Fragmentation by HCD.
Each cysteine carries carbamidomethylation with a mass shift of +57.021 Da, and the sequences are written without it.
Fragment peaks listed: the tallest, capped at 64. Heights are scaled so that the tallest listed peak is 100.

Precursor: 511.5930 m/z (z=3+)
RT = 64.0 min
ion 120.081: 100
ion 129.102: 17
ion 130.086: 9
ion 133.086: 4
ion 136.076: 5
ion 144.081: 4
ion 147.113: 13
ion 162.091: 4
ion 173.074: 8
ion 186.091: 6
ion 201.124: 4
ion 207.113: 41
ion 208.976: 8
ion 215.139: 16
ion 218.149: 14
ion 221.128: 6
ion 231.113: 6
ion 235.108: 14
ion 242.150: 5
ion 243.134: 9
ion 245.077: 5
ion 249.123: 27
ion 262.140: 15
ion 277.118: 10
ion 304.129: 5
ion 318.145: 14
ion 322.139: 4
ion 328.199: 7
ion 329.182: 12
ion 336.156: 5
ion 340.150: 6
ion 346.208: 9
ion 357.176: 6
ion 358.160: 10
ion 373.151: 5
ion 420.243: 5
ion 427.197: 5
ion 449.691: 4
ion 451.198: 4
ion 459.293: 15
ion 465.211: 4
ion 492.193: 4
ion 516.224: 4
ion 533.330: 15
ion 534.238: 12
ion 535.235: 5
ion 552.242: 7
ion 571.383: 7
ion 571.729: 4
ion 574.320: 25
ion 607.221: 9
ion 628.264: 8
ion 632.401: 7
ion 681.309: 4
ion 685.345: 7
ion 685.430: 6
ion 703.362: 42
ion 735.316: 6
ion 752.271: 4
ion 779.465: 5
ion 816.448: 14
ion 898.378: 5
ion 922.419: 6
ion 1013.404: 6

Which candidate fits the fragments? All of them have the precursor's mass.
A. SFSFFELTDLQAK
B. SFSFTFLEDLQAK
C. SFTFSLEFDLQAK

Answer: B
Series b and y, matched ions: 7 for A, 9 for B and 7 for C.

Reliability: almost certain
Fragment annotation:
120.081 immonium F
703.362 y6
207.113 a2
249.123 FT internal
574.320 y5
129.102 y1-H2O
215.139 LE-CO internal
459.293 y4
218.149 y2
318.145 SFT-H2O internal
235.108 b2
816.448 y7
147.113 y1
329.182 y3-NH3
358.160 LED internal
346.208 y3
243.134 LE internal
130.086 y1-NH3
328.199 y3-H2O
552.242 b5-H2O
685.345 y6-H2O
357.176 DLQ internal
340.150 LED-H2O internal
221.128 FT-CO internal
231.113 FT-H2O internal
242.150 LQ internal
304.129 b3-H2O
245.077 ED internal
336.156 SFT internal
322.139 b3
451.198 b4-H2O
201.124 y2-NH3